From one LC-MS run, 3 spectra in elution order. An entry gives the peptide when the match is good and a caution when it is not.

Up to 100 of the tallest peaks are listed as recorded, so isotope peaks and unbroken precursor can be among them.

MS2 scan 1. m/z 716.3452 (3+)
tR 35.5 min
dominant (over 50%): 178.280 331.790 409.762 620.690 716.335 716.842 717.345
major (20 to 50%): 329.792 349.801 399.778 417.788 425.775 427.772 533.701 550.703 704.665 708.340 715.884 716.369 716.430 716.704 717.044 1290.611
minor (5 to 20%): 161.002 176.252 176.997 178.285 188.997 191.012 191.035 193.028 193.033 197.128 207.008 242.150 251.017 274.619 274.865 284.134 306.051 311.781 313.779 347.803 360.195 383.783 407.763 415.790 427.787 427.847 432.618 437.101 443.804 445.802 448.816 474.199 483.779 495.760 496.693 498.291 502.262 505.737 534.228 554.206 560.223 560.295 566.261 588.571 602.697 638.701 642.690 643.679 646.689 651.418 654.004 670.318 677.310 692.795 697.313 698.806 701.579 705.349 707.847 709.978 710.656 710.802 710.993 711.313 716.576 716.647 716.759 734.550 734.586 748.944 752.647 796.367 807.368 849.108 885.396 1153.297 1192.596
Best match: no reliable match

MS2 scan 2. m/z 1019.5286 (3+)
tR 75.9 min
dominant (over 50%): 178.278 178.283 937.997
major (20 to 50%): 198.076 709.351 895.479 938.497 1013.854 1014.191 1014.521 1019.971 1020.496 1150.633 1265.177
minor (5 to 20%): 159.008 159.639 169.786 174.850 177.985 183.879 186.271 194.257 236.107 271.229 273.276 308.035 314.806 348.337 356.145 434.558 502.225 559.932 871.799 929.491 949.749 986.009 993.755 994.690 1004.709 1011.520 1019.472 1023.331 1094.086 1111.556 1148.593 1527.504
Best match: none found

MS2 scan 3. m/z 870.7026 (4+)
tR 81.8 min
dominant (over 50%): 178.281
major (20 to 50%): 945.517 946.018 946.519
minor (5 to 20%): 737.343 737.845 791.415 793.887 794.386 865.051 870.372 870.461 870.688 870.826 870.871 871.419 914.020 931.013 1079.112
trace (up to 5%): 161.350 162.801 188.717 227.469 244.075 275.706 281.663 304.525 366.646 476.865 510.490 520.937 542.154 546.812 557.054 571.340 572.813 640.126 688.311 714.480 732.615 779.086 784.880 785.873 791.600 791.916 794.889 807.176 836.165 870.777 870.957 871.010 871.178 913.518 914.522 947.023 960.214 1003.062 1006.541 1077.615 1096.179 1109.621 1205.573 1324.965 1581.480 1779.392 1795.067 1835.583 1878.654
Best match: no peptide assigned

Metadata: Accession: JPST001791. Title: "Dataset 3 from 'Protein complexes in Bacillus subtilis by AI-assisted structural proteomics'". organism=Bacillus subtilis subsp. subtilis str. 168. Cells crosslinked in suspension with DSSO, lysed; soluble proteome fractionated by protein SEC into pools; tryptic digestion; crosslinked peptides enriched by SCX and separated by peptide SEC; Orbitrap Fusion Lumos or Q Exactive HF LC-MS/MS. Sample details: strain: 168; material: cells, soluble proteome; treatment: in-cell crosslinking with DSSO; extract: crosslinked peptides enriched by cation exchange and size exclusion chromatography. The peptides come from proteins digested with trypsin. Acquisition instrument: Orbitrap Fusion Lumos.